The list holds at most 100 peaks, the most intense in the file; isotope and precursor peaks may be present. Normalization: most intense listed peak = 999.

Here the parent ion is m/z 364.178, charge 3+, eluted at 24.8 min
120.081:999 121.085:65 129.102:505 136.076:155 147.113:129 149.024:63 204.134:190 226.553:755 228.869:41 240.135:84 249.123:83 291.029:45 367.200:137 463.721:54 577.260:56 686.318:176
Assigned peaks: Imm-F 120.081; y1-H2O 129.102; y2 204.134; y6 686.318; Imm-Y 136.076; y3 367.200; y1 147.113; a2 249.123; Imm-F isotope 121.085; b5 577.260; y8-NH3(2+) 463.721
Best match: FEKGDFYGK
P(correct): 0.99
Calculated monoisotopic mass: 1089.5131 Da; Intensity explained: 72%; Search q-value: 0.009

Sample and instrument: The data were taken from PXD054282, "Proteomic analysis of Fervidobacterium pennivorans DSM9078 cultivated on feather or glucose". The origin of the sample is Fervidobacterium pennivorans DSM 9078. Sample conditions: strain: DSM 9078; genome: CP003260. The enzyme used for digestion was trypsin. The instrument in this experiment was Orbitrap Exploris 480.